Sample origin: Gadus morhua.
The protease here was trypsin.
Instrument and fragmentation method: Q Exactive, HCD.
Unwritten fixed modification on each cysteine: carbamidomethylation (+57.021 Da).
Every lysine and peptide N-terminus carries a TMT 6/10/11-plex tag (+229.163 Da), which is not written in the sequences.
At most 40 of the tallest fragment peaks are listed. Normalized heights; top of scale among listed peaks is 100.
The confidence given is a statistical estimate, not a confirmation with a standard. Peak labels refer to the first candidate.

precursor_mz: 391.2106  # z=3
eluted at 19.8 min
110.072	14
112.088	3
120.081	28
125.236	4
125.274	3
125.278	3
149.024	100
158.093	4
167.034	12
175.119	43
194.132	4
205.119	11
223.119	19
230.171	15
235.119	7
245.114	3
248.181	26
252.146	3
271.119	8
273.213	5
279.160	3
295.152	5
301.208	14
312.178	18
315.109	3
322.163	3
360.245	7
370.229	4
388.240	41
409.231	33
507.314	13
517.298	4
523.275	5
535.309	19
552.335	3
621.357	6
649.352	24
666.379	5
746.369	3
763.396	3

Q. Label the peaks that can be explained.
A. 175.119: y1, 388.240: b2, 409.231: y3, 120.081: F immonium, 649.352: b4, 535.309: b3, 312.178: y2, 230.171: tag ion, 110.072: H immonium, 301.208: b1, 507.314: a3, 205.119: y3^2+, 235.119: int. PH, 360.245: a2, 621.357: a4, 295.152: y2-NH3, 523.275: y4, 273.213: a1, 158.093: y1-NH3, 370.229: b2-H2O, 517.298: b3-H2O, 746.369: b5-NH3, 112.088: R-NH3 immonium, 763.396: b5

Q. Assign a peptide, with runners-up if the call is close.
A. ASFNNPHR
Confidence: 0.99

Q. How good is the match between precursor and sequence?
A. Computed m/z 391.2105, giving +0.2 ppm error.

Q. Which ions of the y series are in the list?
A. y1, y2, y3 and y4.